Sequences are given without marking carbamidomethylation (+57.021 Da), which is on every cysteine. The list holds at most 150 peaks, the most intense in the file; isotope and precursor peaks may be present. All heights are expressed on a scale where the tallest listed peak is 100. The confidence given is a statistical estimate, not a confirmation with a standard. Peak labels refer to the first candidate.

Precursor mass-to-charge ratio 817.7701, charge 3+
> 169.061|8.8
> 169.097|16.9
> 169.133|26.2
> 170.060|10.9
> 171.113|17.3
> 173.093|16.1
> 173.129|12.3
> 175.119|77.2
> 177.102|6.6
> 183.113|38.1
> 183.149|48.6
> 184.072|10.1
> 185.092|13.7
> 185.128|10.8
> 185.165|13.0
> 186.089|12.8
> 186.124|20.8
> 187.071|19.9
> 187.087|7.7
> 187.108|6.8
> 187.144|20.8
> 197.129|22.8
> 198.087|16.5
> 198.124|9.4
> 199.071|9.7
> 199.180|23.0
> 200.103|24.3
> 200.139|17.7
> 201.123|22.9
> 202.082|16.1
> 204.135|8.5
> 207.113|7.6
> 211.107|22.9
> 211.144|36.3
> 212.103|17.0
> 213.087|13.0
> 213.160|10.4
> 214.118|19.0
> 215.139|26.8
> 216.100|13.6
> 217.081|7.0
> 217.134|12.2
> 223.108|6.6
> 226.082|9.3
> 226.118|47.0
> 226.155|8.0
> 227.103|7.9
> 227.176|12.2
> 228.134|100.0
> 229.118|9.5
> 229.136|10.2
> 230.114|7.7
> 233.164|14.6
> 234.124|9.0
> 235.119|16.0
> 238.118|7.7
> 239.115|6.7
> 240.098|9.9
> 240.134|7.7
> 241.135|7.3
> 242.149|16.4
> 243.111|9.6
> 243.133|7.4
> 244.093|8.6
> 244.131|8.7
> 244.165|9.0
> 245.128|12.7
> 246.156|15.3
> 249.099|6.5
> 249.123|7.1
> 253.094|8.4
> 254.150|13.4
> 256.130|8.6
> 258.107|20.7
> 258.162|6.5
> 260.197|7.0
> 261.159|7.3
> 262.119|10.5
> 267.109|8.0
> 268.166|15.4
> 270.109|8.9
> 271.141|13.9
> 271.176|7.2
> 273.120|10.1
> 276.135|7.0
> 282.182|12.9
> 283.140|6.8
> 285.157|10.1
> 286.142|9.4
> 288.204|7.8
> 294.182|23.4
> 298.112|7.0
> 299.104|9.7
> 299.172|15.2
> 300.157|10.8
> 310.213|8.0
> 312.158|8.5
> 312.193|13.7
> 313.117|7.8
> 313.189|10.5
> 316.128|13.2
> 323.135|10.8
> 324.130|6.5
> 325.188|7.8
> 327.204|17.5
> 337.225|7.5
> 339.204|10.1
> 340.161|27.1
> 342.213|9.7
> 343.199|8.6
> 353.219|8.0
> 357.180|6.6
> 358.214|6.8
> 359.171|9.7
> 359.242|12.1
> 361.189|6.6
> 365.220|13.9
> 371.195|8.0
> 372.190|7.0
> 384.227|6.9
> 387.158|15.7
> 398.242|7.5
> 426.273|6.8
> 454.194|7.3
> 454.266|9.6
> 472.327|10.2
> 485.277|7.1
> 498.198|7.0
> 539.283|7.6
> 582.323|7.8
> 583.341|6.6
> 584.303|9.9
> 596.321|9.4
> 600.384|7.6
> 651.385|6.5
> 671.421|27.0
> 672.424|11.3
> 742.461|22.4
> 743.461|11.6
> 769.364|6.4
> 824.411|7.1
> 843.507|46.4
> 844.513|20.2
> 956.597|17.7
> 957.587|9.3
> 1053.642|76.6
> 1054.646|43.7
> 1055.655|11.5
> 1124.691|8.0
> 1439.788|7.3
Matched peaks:
- 228.134: b(2)
- 175.119: y(1)
- 1053.642: y(10)
- 226.118: TAA-H2O internal
- 843.507: y(8)
- 1054.646: y(10) isotope
- 671.421: y(6)
- 294.182: PLT-H2O internal
- 211.107: b(2)-NH3
- 742.461: y(7)
- 258.107: ADA internal
- 844.513: y(8) isotope
- 956.597: y(9)
- 200.139: a(2)
- 327.204: b(3)
- 202.082: GGS internal
- 246.156: y(2)
- 271.141: AAQ internal
- 312.193: PLT internal
- 316.128: GGSN internal
- 282.182: APL internal
- 359.242: y(3)
- 743.461: y(7) isotope
- 1055.655: y(10) 2nd isotope
- 672.424: y(6) isotope
- 300.157: DAI internal
- 313.189: AQI internal
- 472.327: y(4)
- 229.136: b(2) isotope
- 273.120: SNA internal
- 285.157: NVA internal
- 184.072: GGS-H2O internal
- 584.303: b(6)
- 342.213: y(3)-NH3
- 454.266: PLTAA internal
- 286.142: VAD internal
- 226.082: EGG-H2O internal
- 244.131: TAA internal
- 244.093: EGG internal
- 1124.691: y(11)
- 371.195: ADAI internal
- 582.323: PLTAAQ internal
- 600.384: y(5)
- 398.242: b(4)
- 1439.788: y(15)
- 372.190: TAAQ internal
- 384.227: AAQI internal
- 426.273: AQIL internal
- 283.140: NAP internal
- 357.180: VADA internal
Proposed peptides:
- LNVADAIWEGGSNAPLTAAQILAR (very strong)
PTMs: none; Theoretical neutral mass: 2450.2918 Da; Error: -1.3 ppm; Intensity explained: 43%; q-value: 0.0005; Measured neutral mass: 2450.288 Da; Order not shown by the fragments: L1-N2, D5-A6, I7-E9, G10-N13

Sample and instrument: Protein digestion was performed with trypsin. How were the ions fragmented? By HCD.